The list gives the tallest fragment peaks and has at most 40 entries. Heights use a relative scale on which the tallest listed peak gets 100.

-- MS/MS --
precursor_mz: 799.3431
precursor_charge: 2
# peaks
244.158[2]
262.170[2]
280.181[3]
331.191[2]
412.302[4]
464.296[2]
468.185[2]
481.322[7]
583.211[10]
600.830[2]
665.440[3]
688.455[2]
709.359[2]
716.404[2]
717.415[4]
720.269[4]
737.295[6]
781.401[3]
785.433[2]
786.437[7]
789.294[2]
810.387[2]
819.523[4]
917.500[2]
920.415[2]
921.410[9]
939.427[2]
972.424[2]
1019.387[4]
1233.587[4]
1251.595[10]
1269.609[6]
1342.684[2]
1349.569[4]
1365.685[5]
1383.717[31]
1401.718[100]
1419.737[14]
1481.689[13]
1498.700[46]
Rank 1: SNEHDHS(ph)K(+4)S(ph)K(+4)EK(+4) (99%)
PTMs: phosphorylation on S7, a SILAC label on K8, phosphorylation on S9, a SILAC label on K10 and a SILAC label on K12
Calculated mass: 1596.6724 Da
Mass error: -0.5 ppm
Share of listed intensity explained: 16%
Cleavages seen: 6 of 11
Species: Homo sapiens
Measured neutral mass: 1596.672 Da
Ion assignments:
y2-H2O	262.170
y2	280.181
y3	412.302
b4	468.185
y4-H3PO4	481.322
b5	583.211
b6	720.269
b7-H3PO4	789.294
y7-H3PO4	917.500
b8-H3PO4	921.410
b8	1019.387
b11-H3PO4	1349.569

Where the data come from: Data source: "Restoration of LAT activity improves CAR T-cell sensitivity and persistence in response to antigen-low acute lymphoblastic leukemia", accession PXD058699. The biological material was derived from Homo sapiens. The digesting enzyme was trypsin. Recorded on Q Exactive HF-X. Fragment peaks have been charge-reduced to 1+ wherever their charge could be determined.